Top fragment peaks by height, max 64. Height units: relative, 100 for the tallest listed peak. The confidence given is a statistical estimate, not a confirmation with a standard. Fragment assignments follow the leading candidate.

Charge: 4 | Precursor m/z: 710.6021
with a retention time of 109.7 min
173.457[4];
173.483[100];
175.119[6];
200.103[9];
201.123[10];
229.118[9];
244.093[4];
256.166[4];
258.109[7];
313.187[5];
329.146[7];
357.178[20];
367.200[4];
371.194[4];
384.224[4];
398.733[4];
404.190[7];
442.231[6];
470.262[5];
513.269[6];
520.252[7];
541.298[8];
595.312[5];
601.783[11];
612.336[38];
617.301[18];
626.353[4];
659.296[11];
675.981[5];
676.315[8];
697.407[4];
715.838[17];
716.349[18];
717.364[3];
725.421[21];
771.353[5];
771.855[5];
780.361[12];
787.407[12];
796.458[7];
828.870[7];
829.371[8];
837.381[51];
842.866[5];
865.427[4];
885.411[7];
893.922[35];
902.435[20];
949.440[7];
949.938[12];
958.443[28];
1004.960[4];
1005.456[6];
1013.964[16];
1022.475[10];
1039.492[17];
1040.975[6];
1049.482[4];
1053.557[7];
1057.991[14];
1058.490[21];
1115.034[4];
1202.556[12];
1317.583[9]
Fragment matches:
175.119  y1 +R
404.190  y3 +ND
617.301  y5 +NV
787.407  y7 +AV
902.435  y8 +D
1039.492  y9 +H
520.252  y9++
1202.556  y10 +Y
601.783  y10++
1317.583  y11 +D
659.296  y11++
715.838  y12++ +L
780.361  y13++ +E
837.381  y14++ +N
893.922  y15++ +L
958.443  y16++ +E
1022.475  y17++ +Q
1057.991  y18++ +A
229.118  b2 +VE
357.178  b3 +Q
470.262  b4 +I
541.298  b5 +A
612.336  b6 +A
725.421  b7 +I
796.458  b8 +A
1053.557  b10 +QE
885.411  y8-NH3
771.353  y13-H2O++
828.870  y14-NH3++
949.440  y16-H2O++
949.938  y16-NH3++
1013.964  y17-NH3++
1049.482  y18-NH3++
595.312  b6-NH3
201.123  a2
200.103  AQ internal
244.093  NE internal
256.166  IAA internal
258.109  EQ internal
313.187  QIA internal
329.146  AQE internal
371.194  EQI internal
384.224  QIAA internal
442.231  EQIA internal
771.855  y13-H2O++ isotope
829.371  y14-NH3++ isotope
1058.490  y18++ isotope
Possible sequences:
#1 VEQIAAIAQELNELDYHDAVNVNDR, high, 99%
Mass error: +0.3 ppm
Source protein: Actinin alpha 2 (ACTN2, A0A8D1QD64)
Residues: 458-482

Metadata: Origin (species): Sus scrofa. Conditions of this sample: material: vocal fold; treatment: native (not decellularized). Protease: trypsin. Recorded on Orbitrap Fusion.